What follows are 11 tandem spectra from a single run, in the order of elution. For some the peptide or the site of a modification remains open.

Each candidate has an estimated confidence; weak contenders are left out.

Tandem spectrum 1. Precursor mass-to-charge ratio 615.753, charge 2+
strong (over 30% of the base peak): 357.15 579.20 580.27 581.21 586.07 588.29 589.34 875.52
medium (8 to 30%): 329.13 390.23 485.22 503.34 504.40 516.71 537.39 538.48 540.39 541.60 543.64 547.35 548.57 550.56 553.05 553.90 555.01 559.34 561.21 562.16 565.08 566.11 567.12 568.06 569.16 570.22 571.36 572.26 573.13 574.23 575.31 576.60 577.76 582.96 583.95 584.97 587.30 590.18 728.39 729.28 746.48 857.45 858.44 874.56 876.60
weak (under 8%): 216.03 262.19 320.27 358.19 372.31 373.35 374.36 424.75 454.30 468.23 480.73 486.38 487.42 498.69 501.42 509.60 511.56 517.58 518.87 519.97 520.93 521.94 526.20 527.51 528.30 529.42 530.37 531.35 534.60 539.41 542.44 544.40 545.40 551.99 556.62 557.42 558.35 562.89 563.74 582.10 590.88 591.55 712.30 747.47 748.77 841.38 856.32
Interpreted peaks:
ion	m/z
y2	262.19
y3	390.23
y4	503.34
y5	746.48
y6	874.56
y7++	559.34
b2	357.15
b3	485.22
b5	841.38
y3-H2O	372.31
y6-H2O	856.32
b3-NH3	468.23
a2	329.13
b4 or y5-H2O	728.39
b2 iso1	358.19
y4 iso1	504.40
y5 iso1	747.47
Best hit: IY[+79.9663]QY[+79.9663]IQSR
Assignment confidence: very likely
Cleavages seen: 6 of 7; Neutral mass: 1229.491 Da

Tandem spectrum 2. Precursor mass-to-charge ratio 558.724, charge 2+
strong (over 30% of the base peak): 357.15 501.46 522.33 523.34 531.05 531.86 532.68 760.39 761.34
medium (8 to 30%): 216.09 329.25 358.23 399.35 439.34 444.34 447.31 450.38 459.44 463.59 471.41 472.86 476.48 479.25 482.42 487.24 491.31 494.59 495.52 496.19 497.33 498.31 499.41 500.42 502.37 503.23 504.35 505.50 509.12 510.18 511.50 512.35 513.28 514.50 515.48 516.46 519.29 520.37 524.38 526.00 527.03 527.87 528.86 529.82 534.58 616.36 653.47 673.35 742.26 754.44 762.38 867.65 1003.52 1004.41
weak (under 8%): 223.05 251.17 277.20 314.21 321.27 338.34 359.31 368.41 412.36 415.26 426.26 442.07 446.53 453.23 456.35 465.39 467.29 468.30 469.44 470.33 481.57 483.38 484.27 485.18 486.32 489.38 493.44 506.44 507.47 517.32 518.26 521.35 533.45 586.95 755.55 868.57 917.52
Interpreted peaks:
ion	m/z
y2	338.34
y3	501.46
y4	616.36
y5	673.35
y6	760.39
y7	1003.52
b2	357.15
b3	444.34
y2-NH3	321.27
y3-NH3	484.27
b3-H2O	426.26
a2	329.25
b2 iso1	358.23
y6 iso1	761.34
y7 iso1	1004.41
Best hit: IY[+79.9663]SGDYYR
Assignment confidence: toss-up
Alternative assignments: LY[+79.9663]SGDYYR (toss-up)
The sequence fits with Ile and with Leu.
Neutral mass: 1115.433 Da

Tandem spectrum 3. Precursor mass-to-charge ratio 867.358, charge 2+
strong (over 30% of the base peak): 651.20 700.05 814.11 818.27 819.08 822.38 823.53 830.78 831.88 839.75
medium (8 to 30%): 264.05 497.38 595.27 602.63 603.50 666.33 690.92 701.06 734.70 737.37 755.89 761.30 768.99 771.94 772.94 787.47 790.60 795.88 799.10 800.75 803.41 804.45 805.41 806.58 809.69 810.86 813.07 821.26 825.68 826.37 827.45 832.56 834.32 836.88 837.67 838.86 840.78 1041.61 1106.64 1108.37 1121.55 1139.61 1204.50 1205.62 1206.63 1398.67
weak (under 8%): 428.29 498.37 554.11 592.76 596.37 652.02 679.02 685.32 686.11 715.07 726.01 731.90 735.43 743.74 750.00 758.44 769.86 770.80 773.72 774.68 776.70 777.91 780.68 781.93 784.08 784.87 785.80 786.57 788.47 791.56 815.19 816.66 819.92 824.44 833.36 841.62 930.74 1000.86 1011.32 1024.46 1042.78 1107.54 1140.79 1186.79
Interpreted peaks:
ion	m/z
y5	595.27
y6	666.33
y7	737.37
y12	1204.50
y14	1398.67
y14++	700.05
y16++	831.88
b12	1139.61
y5-H3PO4	497.38
y9-H3PO4++	428.29
y12-H3PO4	1106.64
b12-H3PO4	1041.61
b12-H2O	1121.55
y12++ or y13-H3PO4++	602.63
y13++ or y14-H3PO4++	651.20
precursor-H3PO4++	818.27
y5 iso1	596.37
b12-H3PO4 iso1	1042.78
b12 iso1	1140.79
Best hit: APS[+79.9663]PPPPGSEAAPS[+79.9663]PSK
Assignment confidence: likely
Alternative assignments: APS[+79.9663]PPPPGSEAAPSPS[+79.9663]K (long shot)
These differ only in where the modification sits.
Species: Homo sapiens; Neutral mass: 1732.701 Da

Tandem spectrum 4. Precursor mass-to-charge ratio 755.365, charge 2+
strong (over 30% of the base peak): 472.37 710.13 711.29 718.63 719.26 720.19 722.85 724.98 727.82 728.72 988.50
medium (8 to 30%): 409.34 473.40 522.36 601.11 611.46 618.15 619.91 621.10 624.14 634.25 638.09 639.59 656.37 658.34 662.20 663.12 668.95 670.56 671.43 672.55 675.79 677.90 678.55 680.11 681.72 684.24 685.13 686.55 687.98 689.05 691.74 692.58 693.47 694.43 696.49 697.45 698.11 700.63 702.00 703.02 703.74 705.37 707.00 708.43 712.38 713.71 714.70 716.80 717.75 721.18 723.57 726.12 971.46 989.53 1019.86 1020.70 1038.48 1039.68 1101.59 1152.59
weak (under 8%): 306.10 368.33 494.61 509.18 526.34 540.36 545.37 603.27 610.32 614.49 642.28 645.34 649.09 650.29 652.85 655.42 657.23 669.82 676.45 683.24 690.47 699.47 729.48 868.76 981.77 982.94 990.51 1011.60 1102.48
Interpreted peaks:
ion	m/z
y4	472.37
y8	988.50
y9	1101.59
y10++	619.91
b4	409.34
b5	522.36
b9	1038.48
y8-NH3	971.46
y4 iso1	473.40
y8 iso1	989.53
y9 iso1	1102.48
Best hit: GITHIGY[+79.9663]TDLPSR
Assignment confidence: very likely
Cleavages seen: 4 of 12; Species: Homo sapiens; Neutral mass: 1508.715 Da

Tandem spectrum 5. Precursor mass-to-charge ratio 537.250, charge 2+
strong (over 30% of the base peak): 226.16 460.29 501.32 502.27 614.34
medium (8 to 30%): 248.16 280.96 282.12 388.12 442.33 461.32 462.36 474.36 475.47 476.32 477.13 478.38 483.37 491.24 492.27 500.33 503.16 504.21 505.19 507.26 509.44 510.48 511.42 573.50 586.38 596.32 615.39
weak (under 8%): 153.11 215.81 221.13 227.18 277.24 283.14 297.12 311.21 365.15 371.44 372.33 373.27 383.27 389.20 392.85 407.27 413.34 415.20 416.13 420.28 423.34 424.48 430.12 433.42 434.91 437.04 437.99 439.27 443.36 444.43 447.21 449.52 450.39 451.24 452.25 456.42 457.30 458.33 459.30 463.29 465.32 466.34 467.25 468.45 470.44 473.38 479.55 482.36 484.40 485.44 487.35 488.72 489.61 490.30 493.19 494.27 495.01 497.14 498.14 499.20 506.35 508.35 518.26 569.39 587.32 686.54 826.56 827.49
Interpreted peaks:
ion	m/z
y2	248.16
y4	460.29
y5	573.50
y6	686.54
b3	388.12
b4	501.32
b5	614.34
y4-H2O	442.33
b5-H2O	596.32
b3 iso1	389.20
y4 iso1	461.32
b5 iso1	615.39
Best hit: SGY[+79.9663]LLPDTK
Assignment confidence: very likely
Cleavages seen: 4 of 8; Species: Homo sapiens; Neutral mass: 1072.485 Da

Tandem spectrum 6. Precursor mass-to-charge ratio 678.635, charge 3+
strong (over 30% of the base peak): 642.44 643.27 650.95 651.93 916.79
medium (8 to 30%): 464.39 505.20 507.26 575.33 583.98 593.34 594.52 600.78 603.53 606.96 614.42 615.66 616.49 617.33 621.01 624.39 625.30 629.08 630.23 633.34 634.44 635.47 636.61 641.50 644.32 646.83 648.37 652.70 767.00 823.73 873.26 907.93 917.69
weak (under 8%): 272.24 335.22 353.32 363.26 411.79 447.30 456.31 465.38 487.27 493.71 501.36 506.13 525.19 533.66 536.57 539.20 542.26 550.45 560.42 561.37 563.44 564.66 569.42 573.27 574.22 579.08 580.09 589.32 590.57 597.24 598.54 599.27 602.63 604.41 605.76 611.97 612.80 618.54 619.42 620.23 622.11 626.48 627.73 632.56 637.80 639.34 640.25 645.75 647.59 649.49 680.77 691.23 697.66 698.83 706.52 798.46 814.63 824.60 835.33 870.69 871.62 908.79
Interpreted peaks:
ion	m/z
y3	363.26
y4	464.39
y5	593.34
y7	835.33
y12++	767.00
y13++	823.73
y14++	873.26
y15++	916.79
b6	589.32
y5-H2O	575.33
y4 iso1	465.38
Best hit: TTSVISHTY[+79.9663]EEIETESK
Assignment confidence: very likely
Cleavages seen: 9 of 16; Species: Homo sapiens; Neutral mass: 2032.883 Da

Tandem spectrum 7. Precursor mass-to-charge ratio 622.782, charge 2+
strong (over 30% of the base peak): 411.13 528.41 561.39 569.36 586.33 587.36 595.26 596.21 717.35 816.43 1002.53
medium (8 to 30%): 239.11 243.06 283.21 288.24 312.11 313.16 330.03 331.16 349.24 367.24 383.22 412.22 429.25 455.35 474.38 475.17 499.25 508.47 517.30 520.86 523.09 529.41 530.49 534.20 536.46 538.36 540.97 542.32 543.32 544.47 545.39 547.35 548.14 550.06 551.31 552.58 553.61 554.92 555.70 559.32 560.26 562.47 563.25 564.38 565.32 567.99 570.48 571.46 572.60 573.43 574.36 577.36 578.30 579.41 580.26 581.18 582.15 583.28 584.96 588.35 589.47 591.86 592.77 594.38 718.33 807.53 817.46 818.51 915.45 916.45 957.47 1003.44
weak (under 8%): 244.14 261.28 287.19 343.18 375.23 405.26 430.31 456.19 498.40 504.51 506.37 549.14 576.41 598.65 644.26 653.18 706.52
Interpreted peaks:
ion	m/z
y2	288.24
y4	474.38
y5	717.35
y8	1002.53
b2	243.06
b5	528.41
b8	957.47
b5 iso1	529.41
y5 iso1	718.33
y8 iso1	1003.44
Best hit: [+42.0106]-AEAITY[+79.9663]ADLR
Assignment confidence: very likely
Cleavages seen: 4 of 9; Species: Homo sapiens; Neutral mass: 1243.549 Da

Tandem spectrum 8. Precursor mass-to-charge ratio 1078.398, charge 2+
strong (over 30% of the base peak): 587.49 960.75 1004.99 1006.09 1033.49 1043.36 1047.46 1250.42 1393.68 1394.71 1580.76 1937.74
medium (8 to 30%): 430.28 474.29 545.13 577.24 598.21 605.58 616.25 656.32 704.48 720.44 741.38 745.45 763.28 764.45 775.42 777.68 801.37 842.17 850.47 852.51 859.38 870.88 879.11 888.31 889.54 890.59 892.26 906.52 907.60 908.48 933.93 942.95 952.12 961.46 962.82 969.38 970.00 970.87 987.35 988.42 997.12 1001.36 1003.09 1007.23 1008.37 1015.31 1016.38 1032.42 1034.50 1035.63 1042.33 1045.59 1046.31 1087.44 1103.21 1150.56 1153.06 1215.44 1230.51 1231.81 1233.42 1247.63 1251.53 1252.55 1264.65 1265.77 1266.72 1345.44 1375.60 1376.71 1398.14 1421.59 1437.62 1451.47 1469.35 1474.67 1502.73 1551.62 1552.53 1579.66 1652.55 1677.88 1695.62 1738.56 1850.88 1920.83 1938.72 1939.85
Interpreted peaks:
ion	m/z
y4	577.24
y6	763.28
y7	892.26
y10	1250.42
b7	720.44
b9	906.52
b11	1150.56
b12	1264.65
b13	1393.68
b15	1579.66
b17	1937.74
y10-NH3	1233.42
b6-H2O	587.49
b12-NH3	1247.63
b13-H2O	1375.60
y10 iso1	1251.53
b13-H2O iso1	1376.71
b13 iso1	1394.71
b17 iso1	1938.72
Best hit: YAALSVDGEDENEGEDY[+79.9663]AE
Assignment confidence: near certain
Cleavages seen: 7 of 18; Species: Homo sapiens; Neutral mass: 2154.781 Da

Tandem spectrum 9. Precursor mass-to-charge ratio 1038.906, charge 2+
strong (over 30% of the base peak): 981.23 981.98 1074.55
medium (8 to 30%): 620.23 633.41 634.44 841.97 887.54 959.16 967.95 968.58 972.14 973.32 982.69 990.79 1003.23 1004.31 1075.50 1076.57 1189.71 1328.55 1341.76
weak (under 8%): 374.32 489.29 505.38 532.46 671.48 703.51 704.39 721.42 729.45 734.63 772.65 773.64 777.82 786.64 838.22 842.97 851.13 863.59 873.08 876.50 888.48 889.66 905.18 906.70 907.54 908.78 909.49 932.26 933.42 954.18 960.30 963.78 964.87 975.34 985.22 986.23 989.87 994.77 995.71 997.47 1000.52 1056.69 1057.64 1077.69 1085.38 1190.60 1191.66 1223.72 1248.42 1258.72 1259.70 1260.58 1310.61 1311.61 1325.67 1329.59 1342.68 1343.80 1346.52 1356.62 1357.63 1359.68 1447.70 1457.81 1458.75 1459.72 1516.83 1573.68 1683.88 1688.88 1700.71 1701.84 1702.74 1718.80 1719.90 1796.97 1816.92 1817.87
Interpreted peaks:
ion	m/z
y4	374.32
y6	532.46
y7	633.41
y8	876.50
y10	1074.55
y11	1189.71
y12	1356.62
b4	505.38
b5	620.23
b6	721.42
b8	1003.23
y12-H3PO4	1258.72
y13-H3PO4	1359.68
b11-H3PO4	1346.52
b12-H3PO4	1447.70
a8	975.34
y7 iso1	634.44
b8 iso1	1004.31
y10 iso1	1075.50
y11 iso1	1190.60
y12 iso1	1357.63
Best hit: FLEDDTS[+79.9663]DPTY[+79.9663]TSALGGK
Assignment confidence: very likely
Cleavages seen: 9 of 17; Species: Homo sapiens; Neutral mass: 2075.797 Da

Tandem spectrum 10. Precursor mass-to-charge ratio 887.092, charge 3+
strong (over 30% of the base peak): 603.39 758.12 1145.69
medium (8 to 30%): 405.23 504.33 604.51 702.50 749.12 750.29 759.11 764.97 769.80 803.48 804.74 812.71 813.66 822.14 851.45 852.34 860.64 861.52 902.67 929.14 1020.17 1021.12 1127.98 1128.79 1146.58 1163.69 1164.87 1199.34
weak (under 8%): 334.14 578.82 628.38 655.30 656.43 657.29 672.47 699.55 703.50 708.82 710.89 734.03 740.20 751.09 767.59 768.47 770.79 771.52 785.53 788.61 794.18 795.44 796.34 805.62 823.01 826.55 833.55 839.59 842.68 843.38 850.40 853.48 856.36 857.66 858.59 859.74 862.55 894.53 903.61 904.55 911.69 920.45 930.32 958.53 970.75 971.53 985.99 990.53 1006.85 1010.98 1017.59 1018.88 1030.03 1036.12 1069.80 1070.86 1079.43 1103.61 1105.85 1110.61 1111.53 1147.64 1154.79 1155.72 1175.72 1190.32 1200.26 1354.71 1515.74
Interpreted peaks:
ion	m/z
y3	405.23
y4	504.33
y5	603.39
y6	702.50
y8	860.64
y10	1103.61
y13++	758.12
y14++	822.14
y18++	1036.12
y21++	1163.69
y22++	1199.34
b3	334.14
b9	902.67
b10	1017.59
b11	1145.69
b21++	1127.98
y9-H2O	971.53
y13-H2O++	749.12
b14-H2O++	769.80
b19-H2O++	1020.17
y7 or b8	803.48
y16++ or b17++	929.14
y5 iso1	604.51
y6 iso1	703.50
y8 iso1	861.52
b9 iso1	903.61
b11 iso1	1146.58
Best hit: VYAPASTLVDQPY[+79.9663]ANEGTVVVTER
Assignment confidence: very likely
Alternative assignments: VYAPASTLVDQPYANEGT[+79.9663]VVVTER (long shot)
These differ only in where the modification sits.
Cleavages seen: 12 of 23; Species: Homo sapiens; Neutral mass: 2658.254 Da

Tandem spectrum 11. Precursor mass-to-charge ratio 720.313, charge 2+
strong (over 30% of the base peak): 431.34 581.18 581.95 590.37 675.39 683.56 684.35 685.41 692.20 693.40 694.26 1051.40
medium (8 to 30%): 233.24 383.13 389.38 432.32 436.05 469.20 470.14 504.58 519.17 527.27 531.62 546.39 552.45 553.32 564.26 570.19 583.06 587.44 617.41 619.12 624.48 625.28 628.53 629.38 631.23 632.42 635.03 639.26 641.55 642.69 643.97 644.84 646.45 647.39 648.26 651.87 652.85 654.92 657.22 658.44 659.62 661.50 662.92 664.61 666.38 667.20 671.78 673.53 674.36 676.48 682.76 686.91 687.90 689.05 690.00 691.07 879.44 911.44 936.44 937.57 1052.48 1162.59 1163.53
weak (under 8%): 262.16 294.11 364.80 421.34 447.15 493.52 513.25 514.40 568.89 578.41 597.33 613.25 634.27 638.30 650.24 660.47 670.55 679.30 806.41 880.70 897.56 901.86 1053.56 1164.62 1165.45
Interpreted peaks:
ion	m/z
y4	431.34
y5	546.39
y6	693.40
y7	936.44
y8	1051.40
y9++	590.37
b3	389.38
a2	233.24
y4 iso1	432.32
y6 iso1	694.26
y7 iso1	937.57
y8 iso1	1052.48
Best hit: FLQDY[+79.9663]FDGNLK
Assignment confidence: near certain
Cleavages seen: 6 of 10; Species: Homo sapiens; Neutral mass: 1438.611 Da

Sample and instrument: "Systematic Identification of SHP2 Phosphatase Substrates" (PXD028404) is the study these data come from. The sample was taken from Homo sapiens. The study identifies direct substrates of the tyrosine phosphatase SHP2 (PTPN11) by combining three phosphoproteomic experiments in SHP2-knockout HEK293 cells re-expressing wild-type or substrate-trapping (C459S/D425A) SHP2 after EGF stimulation. The experiments are pull-down of the trapping mutant complex, global phosphotyrosine profiling, and an in vitro dephosphorylation assay of vanadate-released trapped substrates. DOK1 pull-downs were used for validation. The sample: strain: HEK293 SHP2 knockout; material: cells; genotype: SHP2 C459S/D425A substrate-trapping mutant; treatment: EGF; extract: global, PT66 phosphotyrosine antibody and PolyMAC enrichment. The proteins had been digested by trypsin. For these measurements the instrument was LTQ Orbitrap Velos and fragmentation was done by CID. Fragment m/z values are accurate only to about 0.5.